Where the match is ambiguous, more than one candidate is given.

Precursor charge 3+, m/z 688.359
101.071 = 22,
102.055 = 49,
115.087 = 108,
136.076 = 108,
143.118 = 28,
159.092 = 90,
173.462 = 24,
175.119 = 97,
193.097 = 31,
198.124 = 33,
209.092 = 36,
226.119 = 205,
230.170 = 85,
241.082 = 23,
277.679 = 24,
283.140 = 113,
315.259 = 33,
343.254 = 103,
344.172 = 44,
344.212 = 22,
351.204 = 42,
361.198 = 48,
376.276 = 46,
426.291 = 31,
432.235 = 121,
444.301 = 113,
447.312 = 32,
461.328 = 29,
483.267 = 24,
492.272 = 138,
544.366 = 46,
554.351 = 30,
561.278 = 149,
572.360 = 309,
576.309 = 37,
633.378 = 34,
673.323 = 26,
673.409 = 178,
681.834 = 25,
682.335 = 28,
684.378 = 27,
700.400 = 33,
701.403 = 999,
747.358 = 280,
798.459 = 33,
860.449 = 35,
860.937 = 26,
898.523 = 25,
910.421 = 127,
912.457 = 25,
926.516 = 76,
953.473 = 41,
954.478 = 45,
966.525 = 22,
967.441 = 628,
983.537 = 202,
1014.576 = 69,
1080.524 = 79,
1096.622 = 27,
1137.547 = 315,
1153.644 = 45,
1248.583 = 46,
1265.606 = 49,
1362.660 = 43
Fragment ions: y1 +R = 175.12 | y2 +W = 361.20 | y3 +A = 432.24 | y4 +E = 561.28 | y5 +W = 747.36 | y6 +Y = 910.42 | y7 +G = 967.44 | y8 +L = 1080.52 | y9 +G = 1137.55 | y10 +Q = 1265.61 | y11 +P = 1362.66 | y11^2 = 681.83 | b1 +(+229.16)-I = 343.25 | b2 +T = 444.30 | b3 +Q = 572.36 | b4 +E = 701.40 | b5 +P = 798.46 | b6 +Q = 926.52 | b7 +G = 983.54 | b8 +L = 1096.62 | b9 +G = 1153.64 | y2-17 = 344.17 | y10-17 = 1248.58 | y11-17^2 = 673.32 | b2-18 = 426.29 | b3-18 = 554.35 | b4-17 = 684.38 | a1 = 315.26 | a3 = 544.37 | a4 = 673.41 | a6 = 898.52 | PQ-28 internal = 198.12 | PQ internal = 226.12 | PQG internal = 283.14 | Imm-Q = 101.07 | Imm-E = 102.06 | Imm-Y = 136.08 | Imm-W = 159.09 | whole tag = 230.17 | y11^2 M+1 = 682.34
ID: (+229.16)-ITQEPQGLGYWEAWR
ID confidence: 99%
Also possible: none close
PTMs: a TMT 6/10/11-plex tag on the N-terminus | Formula: C93[13C]4H140N23[15N]O26 | Monoisotopic mass: 2062.0475 Da | Matched intensity: 84% | Backbone bonds with an ion: 14 of 14 | Species: Homo sapiens | Measured neutral mass: 2062.055 Da | Residues whose order the peaks leave open: none

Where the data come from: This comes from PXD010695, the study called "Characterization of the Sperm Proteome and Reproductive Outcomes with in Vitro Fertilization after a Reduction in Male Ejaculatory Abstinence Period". The sample originates from Homo sapiens. Conditions of this sample: material: sperm from semen; clinical group: normal. Proteolysis: trypsin. The measurements used Orbitrap Fusion as the mass spectrometer and HCD for fragmentation.